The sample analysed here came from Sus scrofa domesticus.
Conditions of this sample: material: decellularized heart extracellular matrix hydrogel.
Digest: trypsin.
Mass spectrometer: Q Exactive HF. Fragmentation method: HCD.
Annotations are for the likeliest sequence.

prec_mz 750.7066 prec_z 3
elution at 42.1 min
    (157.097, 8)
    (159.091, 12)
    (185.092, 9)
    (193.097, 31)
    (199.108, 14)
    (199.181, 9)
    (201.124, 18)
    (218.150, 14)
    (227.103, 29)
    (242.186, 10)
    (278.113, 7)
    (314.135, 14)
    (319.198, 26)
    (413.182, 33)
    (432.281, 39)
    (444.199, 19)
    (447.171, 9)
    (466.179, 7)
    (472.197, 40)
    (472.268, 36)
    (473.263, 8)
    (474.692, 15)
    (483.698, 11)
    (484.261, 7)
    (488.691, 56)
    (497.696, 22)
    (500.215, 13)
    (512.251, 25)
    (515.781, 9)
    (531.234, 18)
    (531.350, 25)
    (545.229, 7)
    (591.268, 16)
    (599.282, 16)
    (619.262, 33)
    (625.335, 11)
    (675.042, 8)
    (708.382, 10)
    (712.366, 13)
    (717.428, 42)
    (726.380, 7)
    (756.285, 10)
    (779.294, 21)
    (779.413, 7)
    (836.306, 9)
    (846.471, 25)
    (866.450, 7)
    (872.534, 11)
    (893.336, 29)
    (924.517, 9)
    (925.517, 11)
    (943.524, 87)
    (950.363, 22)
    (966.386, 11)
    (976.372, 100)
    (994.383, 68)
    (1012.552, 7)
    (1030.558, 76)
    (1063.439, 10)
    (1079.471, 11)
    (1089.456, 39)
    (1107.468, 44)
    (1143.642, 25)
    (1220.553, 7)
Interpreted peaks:
- 218.15: y2
- 319.20: y3
- 432.28: y4
- 531.35: y5
- 717.43: y6
- 846.47: y7
- 943.52: y8
- 472.27: y8++
- 1030.56: y9
- 515.78: y9++
- 1143.64: y10
- 278.11: b2
- 472.20: b4
- 619.26: b5
- 779.29: b6
- 893.34: b8
- 447.17: b8++
- 994.38: b9
- 497.70: b9++
- 1107.47: b10
- 1220.55: b11
- 201.12: y2-NH3
- 925.52: y8-H2O
- 1012.55: y9-H2O
- 976.37: b9-H2O
- 488.69: b9-H2O++
- 1089.46: b10-H2O
- 545.23: b10-H2O++
- 193.10: a1
- 444.20: a4
- 591.27: a5
- 966.39: a9
- 1079.47: a10
- 157.10: internal-SP-CO
- 185.09: internal-SP
- 199.11: internal-PE-CO
- 227.10: internal-PE
- 314.14: internal-SPE
- 413.18: internal-PEW
- 500.22: internal-SPEW
- 512.25: internal-PEWV
- 625.34: internal-PEWVL
- 726.38: internal-PEWVLT
- 159.09: immonium W
Proposed peptide: (+57.02)-YGGHFC(+57.02)GGTLISPEWVLTAK
Probability correct: 0.65
Other candidates: YGGH(+57.02)FC(+57.02)GGTLISPEWVLTAK (prob. 0.10)
Precursor neutral mass: 2249.098 Da